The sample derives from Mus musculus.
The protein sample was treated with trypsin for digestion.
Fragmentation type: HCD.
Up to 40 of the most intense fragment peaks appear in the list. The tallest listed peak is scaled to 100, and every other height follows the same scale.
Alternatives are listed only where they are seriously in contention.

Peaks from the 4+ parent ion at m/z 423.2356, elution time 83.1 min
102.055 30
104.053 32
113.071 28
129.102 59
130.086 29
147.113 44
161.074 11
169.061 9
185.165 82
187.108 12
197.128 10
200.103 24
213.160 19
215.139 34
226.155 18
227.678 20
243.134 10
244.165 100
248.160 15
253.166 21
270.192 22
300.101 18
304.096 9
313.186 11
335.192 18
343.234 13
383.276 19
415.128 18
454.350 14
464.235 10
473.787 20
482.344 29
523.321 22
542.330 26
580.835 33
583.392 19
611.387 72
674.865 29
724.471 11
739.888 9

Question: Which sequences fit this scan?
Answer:
* VLEGMDVVRKVESTK 0.99

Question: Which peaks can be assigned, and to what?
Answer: 102.055 -> imm E | 104.053 -> imm M | 129.102 -> y1-H2O | 130.086 -> y1-NH3 | 147.113 -> y1 | 185.165 -> a2 | 213.160 -> b2 | 248.160 -> y2 | 304.096 -> int. GMD | 335.192 -> y3 | 464.235 -> y4 | 473.787 -> y8 2+ | 523.321 -> y9 2+ | 580.835 -> y10 2+ | 674.865 -> y12 2+
Probably co-isolated: LRLVEIAQVPK, 3+, precursor 422.60. Ions: 244.165 -> y2 | 270.192 -> b2 | 343.234 -> y3 | 383.276 -> b3 | 482.344 -> b4 | 542.330 -> y5 | 611.387 -> b5 | 724.471 -> b6